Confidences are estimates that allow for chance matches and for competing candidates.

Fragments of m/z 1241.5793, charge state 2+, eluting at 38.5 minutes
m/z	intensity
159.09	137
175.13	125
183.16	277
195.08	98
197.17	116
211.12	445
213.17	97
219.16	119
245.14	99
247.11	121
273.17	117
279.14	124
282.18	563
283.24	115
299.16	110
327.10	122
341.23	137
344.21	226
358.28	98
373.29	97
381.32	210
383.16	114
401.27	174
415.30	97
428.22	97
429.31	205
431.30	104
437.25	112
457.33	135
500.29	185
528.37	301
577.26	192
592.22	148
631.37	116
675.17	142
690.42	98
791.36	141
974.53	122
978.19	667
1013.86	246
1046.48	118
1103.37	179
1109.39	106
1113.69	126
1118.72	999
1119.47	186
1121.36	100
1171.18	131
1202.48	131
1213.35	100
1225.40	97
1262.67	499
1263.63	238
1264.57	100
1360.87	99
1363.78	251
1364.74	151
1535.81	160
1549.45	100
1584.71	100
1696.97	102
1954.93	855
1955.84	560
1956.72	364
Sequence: VFPLAPC(cm)C(cm)GDTPSSTVTLGC(cm)LVK (very high, 99%)
Calculated monoisotopic mass: 2481.1477 Da; Precursor mass error: -1.5 ppm; Share of listed intensity explained: 52%; Backbone bonds with an ion: 10 of 22; Neutral mass: 2481.144 Da; Cleavage: one end was not made by the enzyme
Explained peaks: {"a(2)+": 219.16, "b(2)+": 247.11, "y(3)-H2O+": 341.23, "b(3)+": 344.21, "a(4)+": 429.31, "b(4)+": 457.33, "a(5)+": 500.29, "b(5)+": 528.37, "y(5)+": 577.26, "y(6)+": 690.42, "y(7)+": 791.36, "y(9)-NH3+": 974.53, "y(18)++": 978.19, "y(21)++": 1118.72, "b(10)+": 1119.47, "b(11)-H2O+": 1202.48, "y(12)+": 1262.67, "y(12)+ isotope": 1263.63, "y(13)+": 1363.78, "y(13)+ isotope": 1364.74, "y(15)+": 1535.81, "y(18)+": 1954.93, "y(18)+ isotope": 1955.84}

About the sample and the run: Digestion was done with trypsin. Peptides were fragmented with HCD and the spectra were recorded on Orbitrap Fusion Lumos. The fragment scans are low resolution (about ±0.5 m/z).